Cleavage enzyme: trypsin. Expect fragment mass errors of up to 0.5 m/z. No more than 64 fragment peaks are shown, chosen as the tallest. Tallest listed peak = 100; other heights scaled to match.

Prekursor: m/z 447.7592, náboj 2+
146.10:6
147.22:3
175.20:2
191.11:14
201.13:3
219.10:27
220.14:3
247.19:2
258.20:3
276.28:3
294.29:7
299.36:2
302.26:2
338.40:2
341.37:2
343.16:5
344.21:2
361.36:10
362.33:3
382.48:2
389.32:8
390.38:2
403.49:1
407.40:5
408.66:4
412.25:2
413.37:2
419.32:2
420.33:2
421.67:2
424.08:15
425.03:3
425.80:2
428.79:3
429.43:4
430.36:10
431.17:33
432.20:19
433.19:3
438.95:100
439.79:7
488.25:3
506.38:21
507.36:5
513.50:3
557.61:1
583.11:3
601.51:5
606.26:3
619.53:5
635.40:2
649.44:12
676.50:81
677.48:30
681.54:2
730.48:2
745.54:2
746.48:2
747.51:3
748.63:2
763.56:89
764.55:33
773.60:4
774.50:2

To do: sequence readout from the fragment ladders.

For the precursor at m/z 447.7592 in charge state 2+, the neutral mass is 893.504 Da.

y series read C-terminus first; origin at water plus a proton (19.018):
y1 147.22: +128.20 = K/Q
y2 294.29: +147.07 = F
y3 407.40: +113.11 = L/I
y4 506.38: +98.98 = V
y5 619.53: +113.15 = L/I
y6 676.50: +56.97 = G
y7 763.56: +87.06 = S
Beyond the last y ion, up to the whole peptide (MH+): 130.95 = M

b series from the N-terminal end, starting value H+ (1.007):
b2 219.10: +218.09 = a mass that would fit A + F, or A + M(+15.99), or C + D, or M + S
b4 389.32: +170.22 = a mass that would fit A + V, or G + L/I

The matching sequence is MSGIVIFK, which has a calculated mass of 893.504 Da. The mass differences alone cannot distinguish L from I or K from Q.

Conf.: firm, 99%
Matched peaks: 438.95 prec-H2O^2; 763.56 y7; 676.50 y6; 764.55 y7 M+1; 677.48 y6 M+1; 219.10 b2; 506.38 y4; 191.11 a2; 361.36 a4; 389.32 b4; 294.29 y2; 507.36 y4 M+1; 407.40 y3; 619.53 y5; 258.20 b3-H2O; 147.22 y1; 201.13 b2-H2O